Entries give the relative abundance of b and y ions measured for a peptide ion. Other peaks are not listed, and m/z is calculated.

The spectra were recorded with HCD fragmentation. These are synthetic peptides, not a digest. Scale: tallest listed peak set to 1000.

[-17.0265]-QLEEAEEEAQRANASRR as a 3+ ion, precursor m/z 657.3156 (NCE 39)
Ion at 175.119, int. 1000 (y1)
Ion at 225.123, int. 390 (b2)
Ion at 245.148, int. 30 (y4++)
Ion at 302.170, int. 10 (y5++)
Ion at 331.220, int. 20 (y2)
Ion at 337.688, int. 30 (y6++)
Ion at 354.166, int. 420 (b3)
Ion at 415.739, int. 30 (y7++)
Ion at 418.252, int. 10 (y3)
Ion at 479.768, int. 50 (y8++)
Ion at 483.209, int. 160 (b4)
Ion at 489.289, int. 30 (y4)
Ion at 515.287, int. 210 (y9++)
Ion at 554.246, int. 50 (b5)
Ion at 579.808, int. 190 (y10++)
Ion at 603.332, int. 20 (y5)
Ion at 644.329, int. 290 (y11++)
Ion at 674.369, int. 40 (y6)
Ion at 708.851, int. 310 (y12++)
Ion at 744.369, int. 380 (y13++)
Ion at 808.890, int. 150 (y14++)
Ion at 873.412, int. 40 (y15++)
Ion at 898.414, int. 10 (b16++)
Ion at 1296.570, int. 10 (b11)

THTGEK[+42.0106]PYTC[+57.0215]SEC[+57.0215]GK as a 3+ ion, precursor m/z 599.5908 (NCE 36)
Ion at 147.113, int. 70 (y1)
Ion at 204.134, int. 230 (y2)
Ion at 239.114, int. 1000 (b2)
Ion at 340.162, int. 330 (b3)
Ion at 348.669, int. 300 (b6++)
Ion at 364.165, int. 520 (y3)
Ion at 397.183, int. 70 (b4)
Ion at 493.208, int. 80 (y4)
Ion at 526.226, int. 300 (b5)
Ion at 580.240, int. 480 (y5)
Ion at 696.331, int. 890 (b6)
Ion at 740.270, int. 640 (y6)
Ion at 841.318, int. 730 (y7)
Ion at 1004.381, int. 130 (y8)
Ion at 1101.434, int. 350 (y9)

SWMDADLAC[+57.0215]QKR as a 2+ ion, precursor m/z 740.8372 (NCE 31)
Ion at 175.119, int. 140 (y1)
Ion at 274.119, int. 1000 (b2)
Ion at 303.214, int. 50 (y2)
Ion at 388.216, int. 30 (y6++)
Ion at 405.159, int. 40 (b3)
Ion at 431.272, int. 50 (y3)
Ion at 445.729, int. 10 (y7++)
Ion at 481.248, int. 100 (y8++)
Ion at 520.186, int. 60 (b4)
Ion at 538.761, int. 110 (y9++)
Ion at 591.303, int. 200 (y4)
Ion at 604.282, int. 350 (y10++)
Ion at 662.340, int. 350 (y5)
Ion at 697.321, int. 80 (y11++)
Ion at 706.250, int. 50 (b6)
Ion at 775.424, int. 390 (y6)
Ion at 890.451, int. 420 (y7)
Ion at 961.488, int. 420 (y8)
Ion at 1076.515, int. 660 (y9)
Ion at 1207.556, int. 680 (y10)

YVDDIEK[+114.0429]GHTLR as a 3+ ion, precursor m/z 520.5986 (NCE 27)
Ion at 175.119, int. 30 (y1)
Ion at 263.139, int. 110 (b2)
Ion at 288.203, int. 20 (y2)
Ion at 378.166, int. 20 (b3)
Ion at 389.251, int. 40 (y3)
Ion at 413.238, int. 30 (y6++)
Ion at 477.759, int. 50 (y7++)
Ion at 526.310, int. 20 (y4)
Ion at 534.301, int. 110 (y8++)
Ion at 583.331, int. 100 (y5)
Ion at 591.815, int. 100 (y9++)
Ion at 649.328, int. 1000 (y10++)
Ion at 698.863, int. 200 (y11++)
Ion at 825.469, int. 50 (y6)
Ion at 954.512, int. 40 (y7)

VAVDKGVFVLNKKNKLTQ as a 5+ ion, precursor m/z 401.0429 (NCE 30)
Ion at 147.076, int. 690 (y1)
Ion at 171.113, int. 760 (b2)
Ion at 248.124, int. 610 (y2)
Ion at 270.181, int. 60 (b3)
Ion at 335.200, int. 30 (b7++)
Ion at 361.208, int. 50 (y3)
Ion at 362.893, int. 30 (y9+++)
Ion at 366.224, int. 50 (y6++)
Ion at 385.208, int. 30 (b4)
Ion at 395.915, int. 30 (y10+++)
Ion at 408.734, int. 40 (b8++)
Ion at 430.272, int. 220 (y7++)
Ion at 444.938, int. 30 (y11+++)
Ion at 487.293, int. 640 (y8++)
Ion at 489.303, int. 90 (y4)
Ion at 513.303, int. 60 (b5)
Ion at 539.666, int. 210 (y14+++)
Ion at 543.835, int. 1000 (y9++)
Ion at 570.325, int. 530 (b6)
Ion at 578.009, int. 280 (y15+++)
Ion at 585.361, int. 220 (b16+++)
Ion at 593.369, int. 520 (y10++)
Ion at 603.346, int. 220 (y5)
Ion at 611.031, int. 130 (y16+++)
Ion at 666.904, int. 400 (y11++)
Ion at 669.393, int. 260 (b7)
Ion at 716.438, int. 70 (y12++)
Ion at 731.441, int. 390 (y6)
Ion at 744.948, int. 390 (y13++)
Ion at 808.996, int. 40 (y14++)
Ion at 816.461, int. 240 (b8)
Ion at 859.536, int. 160 (y7)
Ion at 866.509, int. 30 (y15++)
Ion at 973.579, int. 130 (y8)
Ion at 1086.663, int. 80 (y9)

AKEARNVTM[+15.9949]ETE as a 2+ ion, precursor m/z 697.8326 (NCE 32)
Ion at 148.060, int. 670 (y1)
Ion at 200.139, int. 430 (b2)
Ion at 249.108, int. 1000 (y2)
Ion at 329.182, int. 150 (b3)
Ion at 435.743, int. 250 (b8++)
Ion at 509.261, int. 420 (b9++)
Ion at 525.186, int. 200 (y4)
Ion at 573.782, int. 870 (b10++)
Ion at 624.306, int. 660 (b11++)
Ion at 769.432, int. 650 (b7)
Ion at 870.479, int. 540 (b8)
Ion at 1017.515, int. 310 (b9)
Ion at 1066.483, int. 170 (y9)
Ion at 1146.557, int. 390 (b10)
Ion at 1195.526, int. 430 (y10)

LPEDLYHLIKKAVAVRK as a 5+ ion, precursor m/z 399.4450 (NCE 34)
Ion at 147.113, int. 60 (y1)
Ion at 211.144, int. 30 (b2)
Ion at 237.163, int. 60 (y4++)
Ion at 286.698, int. 90 (y5++)
Ion at 303.214, int. 80 (y2)
Ion at 322.216, int. 110 (y6++)
Ion at 338.238, int. 20 (y9+++)
Ion at 375.933, int. 30 (y10+++)
Ion at 386.264, int. 170 (y7++)
Ion at 402.282, int. 240 (y3)
Ion at 421.619, int. 180 (y11+++)
Ion at 434.714, int. 70 (b7++)
Ion at 450.311, int. 160 (y8++)
Ion at 455.214, int. 240 (b4)
Ion at 473.319, int. 1000 (y4)
Ion at 475.973, int. 100 (y12+++)
Ion at 506.853, int. 80 (y9++)
Ion at 513.668, int. 30 (y13+++)
Ion at 552.010, int. 70 (y14+++)
Ion at 563.395, int. 170 (y10++)
Ion at 572.388, int. 460 (y5)
Ion at 595.024, int. 40 (y15+++)
Ion at 631.925, int. 140 (y11++)
Ion at 643.425, int. 750 (y6)
Ion at 713.456, int. 70 (y12++)
Ion at 769.998, int. 20 (y13++)
Ion at 771.520, int. 240 (y7)
Ion at 827.512, int. 10 (y14++)
Ion at 868.420, int. 40 (b7)
Ion at 899.615, int. 80 (y8)
Ion at 981.504, int. 30 (b8)
Ion at 1012.699, int. 50 (y9)
Ion at 1125.783, int. 20 (y10)

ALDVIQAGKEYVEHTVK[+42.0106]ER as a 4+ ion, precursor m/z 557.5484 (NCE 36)
Ion at 175.119, int. 210 (y1)
Ion at 185.128, int. 450 (b2)
Ion at 300.155, int. 230 (b3)
Ion at 304.162, int. 40 (y2)
Ion at 399.224, int. 40 (b4)
Ion at 406.225, int. 210 (y6++)
Ion at 470.746, int. 30 (y7++)
Ion at 474.267, int. 200 (y3)
Ion at 520.280, int. 50 (y8++)
Ion at 529.942, int. 40 (y13+++)
Ion at 572.629, int. 80 (y14+++)
Ion at 573.336, int. 350 (y4)
Ion at 601.812, int. 150 (y9++)
Ion at 610.323, int. 180 (y15+++)
Ion at 643.346, int. 30 (y16+++)
Ion at 666.333, int. 160 (y10++)
Ion at 674.383, int. 750 (y5)
Ion at 681.688, int. 150 (y17+++)
Ion at 730.381, int. 190 (y11++)
Ion at 758.891, int. 620 (y12++)
Ion at 794.410, int. 1000 (y13++)
Ion at 811.442, int. 540 (y6)
Ion at 858.439, int. 330 (y14++)
Ion at 914.981, int. 240 (y15++)
Ion at 940.485, int. 590 (y7)
Ion at 1039.553, int. 350 (y8)
Ion at 1202.616, int. 330 (y9)
Ion at 1331.659, int. 240 (y10)

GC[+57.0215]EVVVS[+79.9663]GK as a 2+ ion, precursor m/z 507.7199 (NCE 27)
Ion at 147.113, int. 80 (y1)
Ion at 204.134, int. 70 (y2)
Ion at 218.059, int. 1000 (b2)
Ion at 347.102, int. 650 (b3)
Ion at 371.133, int. 240 (y3)
Ion at 446.170, int. 320 (b4)
Ion at 470.201, int. 150 (y4)
Ion at 479.209, int. 60 (y8++)
Ion at 545.239, int. 100 (b5)
Ion at 569.269, int. 520 (y5)
Ion at 644.307, int. 40 (b6)
Ion at 668.338, int. 560 (y6)
Ion at 797.380, int. 470 (y7)

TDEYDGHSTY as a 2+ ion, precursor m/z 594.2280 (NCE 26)
Ion at 182.081, int. 330 (y1)
Ion at 217.082, int. 1000 (b2)
Ion at 346.124, int. 370 (b3)
Ion at 507.220, int. 80 (y4)
Ion at 564.241, int. 200 (y5)
Ion at 679.268, int. 390 (y6)
Ion at 842.332, int. 800 (y7)
Ion at 971.374, int. 860 (y8)
Ion at 1006.375, int. 100 (b9)
Ion at 1086.401, int. 310 (y9)

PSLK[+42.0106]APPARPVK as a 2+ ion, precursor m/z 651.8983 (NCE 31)
Ion at 147.113, int. 70 (y1)
Ion at 185.092, int. 80 (b2)
Ion at 246.181, int. 40 (y2)
Ion at 298.176, int. 60 (b3)
Ion at 343.234, int. 30 (y3)
Ion at 382.742, int. 50 (y7++)
Ion at 468.282, int. 220 (b4)
Ion at 480.785, int. 20 (b9++)
Ion at 503.314, int. 40 (y9++)
Ion at 539.319, int. 190 (b5)
Ion at 559.856, int. 50 (y10++)
Ion at 578.846, int. 30 (b11++)
Ion at 603.372, int. 50 (y11++)
Ion at 636.372, int. 100 (b6)
Ion at 667.425, int. 70 (y6)
Ion at 764.478, int. 1000 (y7)
Ion at 835.515, int. 430 (y8)
Ion at 960.562, int. 30 (b9)
Ion at 1005.620, int. 170 (y9)
Ion at 1118.704, int. 30 (y10)
Ion at 1205.736, int. 40 (y11)

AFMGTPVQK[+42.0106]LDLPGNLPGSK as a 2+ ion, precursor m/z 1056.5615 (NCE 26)
Ion at 219.113, int. 40 (b2)
Ion at 234.145, int. 30 (y2)
Ion at 350.153, int. 20 (b3)
Ion at 388.219, int. 770 (y4)
Ion at 501.303, int. 40 (y5)
Ion at 508.222, int. 130 (b5)
Ion at 672.367, int. 30 (y7)
Ion at 704.344, int. 20 (b7)
Ion at 704.893, int. 40 (y13++)
Ion at 769.420, int. 1000 (y8)
Ion at 802.954, int. 760 (y15++)
Ion at 832.402, int. 40 (b8)
Ion at 853.478, int. 100 (y16++)
Ion at 881.989, int. 90 (y17++)
Ion at 882.504, int. 320 (y9)
Ion at 947.509, int. 110 (y18++)
Ion at 983.509, int. 30 (b19++)
Ion at 997.531, int. 310 (y10)
Ion at 1002.508, int. 110 (b9)
Ion at 1110.615, int. 270 (y11)
Ion at 1115.592, int. 30 (b10)
Ion at 1230.619, int. 70 (b11)
Ion at 1280.721, int. 240 (y12)
Ion at 1343.703, int. 130 (b12)
Ion at 1408.779, int. 160 (y13)
Ion at 1507.848, int. 30 (y14)
Ion at 1604.901, int. 450 (y15)
Ion at 1724.904, int. 30 (b16)

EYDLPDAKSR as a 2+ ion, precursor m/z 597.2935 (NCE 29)
Ion at 175.119, int. 40 (y1)
Ion at 262.151, int. 40 (y2)
Ion at 293.113, int. 50 (b2)
Ion at 337.185, int. 220 (y6++)
Ion at 390.246, int. 20 (y3)
Ion at 393.727, int. 120 (y7++)
Ion at 408.140, int. 210 (b3)
Ion at 451.241, int. 20 (y8++)
Ion at 461.283, int. 140 (y4)
Ion at 532.772, int. 40 (y9++)
Ion at 576.310, int. 70 (y5)
Ion at 673.363, int. 1000 (y6)
Ion at 786.447, int. 110 (y7)
Ion at 901.474, int. 230 (y8)

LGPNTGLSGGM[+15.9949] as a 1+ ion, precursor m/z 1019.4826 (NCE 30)
Ion at 280.096, int. 390 (y3)
Ion at 367.128, int. 280 (y4)
Ion at 483.256, int. 210 (b5)
Ion at 537.234, int. 260 (y6)
Ion at 540.278, int. 320 (b6)
Ion at 638.281, int. 410 (y7)
Ion at 653.362, int. 340 (b7)
Ion at 849.377, int. 1000 (y9)
Ion at 906.399, int. 250 (y10)